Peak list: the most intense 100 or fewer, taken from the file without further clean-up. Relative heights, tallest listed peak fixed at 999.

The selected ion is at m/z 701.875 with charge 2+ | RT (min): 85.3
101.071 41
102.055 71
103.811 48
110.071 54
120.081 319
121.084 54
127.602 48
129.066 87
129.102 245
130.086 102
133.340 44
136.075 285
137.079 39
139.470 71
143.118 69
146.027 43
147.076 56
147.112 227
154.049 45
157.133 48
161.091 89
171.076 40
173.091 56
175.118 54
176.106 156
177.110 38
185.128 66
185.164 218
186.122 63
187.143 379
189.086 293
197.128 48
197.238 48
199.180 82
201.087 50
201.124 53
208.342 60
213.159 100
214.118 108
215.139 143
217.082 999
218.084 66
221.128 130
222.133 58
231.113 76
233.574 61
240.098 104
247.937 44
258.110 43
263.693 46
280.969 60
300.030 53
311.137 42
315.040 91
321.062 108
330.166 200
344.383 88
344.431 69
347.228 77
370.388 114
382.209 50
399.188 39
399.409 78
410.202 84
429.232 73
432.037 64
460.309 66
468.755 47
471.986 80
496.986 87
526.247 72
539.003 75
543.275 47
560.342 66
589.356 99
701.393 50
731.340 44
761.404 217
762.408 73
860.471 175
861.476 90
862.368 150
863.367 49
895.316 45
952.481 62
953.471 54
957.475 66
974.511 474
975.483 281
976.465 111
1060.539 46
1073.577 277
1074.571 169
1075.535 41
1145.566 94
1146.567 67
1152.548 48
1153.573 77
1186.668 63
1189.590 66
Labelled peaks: 147.11 is y1 | 347.23 is y3 | 460.31 is y4 | 589.36 is y5 | 761.40 is y7 | 860.47 is y8 | 974.51 is y9 | 1073.58 is y10 | 1186.67 is y11 | 217.08 is b2 | 330.17 is b3 | 429.23 is b4 | 543.28 is b5 | 129.10 is y1-H2O | 130.09 is y1-NH3 | 957.48 is y9-NH3 | 526.25 is b5-NH3 | 189.09 is a2 | 102.06 is imm E | 218.08 is b2 isotope | 762.41 is y7 isotope | 861.48 is y8 isotope | 1074.57 is y10 isotope
Sequences that fit:
1. SEIVNVGDEITVK	near certain
Modified residues: none
Explained intensity: 40%
Backbone bonds with an ion: 9 of 12
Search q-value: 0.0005
Observed mass: 1401.735 Da
Order not shown by the fragments: S1-E2, G7-D8, T11-V12

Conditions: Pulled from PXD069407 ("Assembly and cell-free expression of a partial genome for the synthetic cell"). The digest was prepared with trypsin. Instrument: Q Exactive.